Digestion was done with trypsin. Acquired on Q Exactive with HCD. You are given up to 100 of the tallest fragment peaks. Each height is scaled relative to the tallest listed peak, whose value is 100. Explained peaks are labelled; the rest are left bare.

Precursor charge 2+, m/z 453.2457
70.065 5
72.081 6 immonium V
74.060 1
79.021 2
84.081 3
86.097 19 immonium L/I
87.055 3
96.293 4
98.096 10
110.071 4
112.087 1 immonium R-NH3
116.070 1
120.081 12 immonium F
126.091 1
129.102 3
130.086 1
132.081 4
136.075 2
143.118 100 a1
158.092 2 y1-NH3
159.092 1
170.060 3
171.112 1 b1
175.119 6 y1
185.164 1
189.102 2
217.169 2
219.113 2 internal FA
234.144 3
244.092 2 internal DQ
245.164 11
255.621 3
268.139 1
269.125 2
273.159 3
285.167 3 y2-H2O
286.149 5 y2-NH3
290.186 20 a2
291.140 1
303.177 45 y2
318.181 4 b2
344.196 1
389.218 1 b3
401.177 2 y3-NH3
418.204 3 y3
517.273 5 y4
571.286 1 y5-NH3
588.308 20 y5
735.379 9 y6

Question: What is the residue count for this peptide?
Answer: It contains 7 residues.

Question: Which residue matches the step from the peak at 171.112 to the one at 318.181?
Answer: Spacing 147.069 -> phenylalanine (F), residue mass 147.068.

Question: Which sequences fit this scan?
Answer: (cam)-LFAVDQR, 0.90

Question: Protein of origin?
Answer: Transaldolase A (talA, P0A869), residues 300 to 306.